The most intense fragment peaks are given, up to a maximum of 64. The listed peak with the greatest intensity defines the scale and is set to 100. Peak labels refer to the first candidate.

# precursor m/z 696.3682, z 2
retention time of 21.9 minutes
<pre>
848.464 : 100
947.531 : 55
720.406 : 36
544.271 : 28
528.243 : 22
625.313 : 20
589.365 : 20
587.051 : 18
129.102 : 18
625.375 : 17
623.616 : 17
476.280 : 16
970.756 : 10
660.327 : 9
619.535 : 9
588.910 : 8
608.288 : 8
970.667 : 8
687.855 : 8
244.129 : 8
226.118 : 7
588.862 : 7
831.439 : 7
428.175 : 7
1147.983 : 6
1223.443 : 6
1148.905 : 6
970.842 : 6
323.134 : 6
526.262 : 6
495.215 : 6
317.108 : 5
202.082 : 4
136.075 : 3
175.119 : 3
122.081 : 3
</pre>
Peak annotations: 175.119 y1, 476.280 y4, 589.365 y5, 720.406 y6, 848.464 y7, 947.531 y8, 202.082 b2, 317.108 b3, 544.271 b5, 831.439 y7-NH3, 428.175 b4-NH3, 526.262 b5-H2O, 687.855 parent-NH3++, 244.129 DK internal
First choice: SNDKVQMISITR (firm)
Formula: C57H102N18O20S | Calculated mass: 1390.7238 Da | Neutral mass: 1390.722 Da

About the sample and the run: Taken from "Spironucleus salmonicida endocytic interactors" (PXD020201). organism=Spironucleus salmonicida. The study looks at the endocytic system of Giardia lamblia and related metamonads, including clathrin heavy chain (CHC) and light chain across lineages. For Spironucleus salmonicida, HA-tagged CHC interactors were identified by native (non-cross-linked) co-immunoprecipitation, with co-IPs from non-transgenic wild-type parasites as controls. Sample details: extract: native anti-HA co-immunoprecipitation eluate. Protease used: trypsin. The instrument was Orbitrap Fusion Lumos.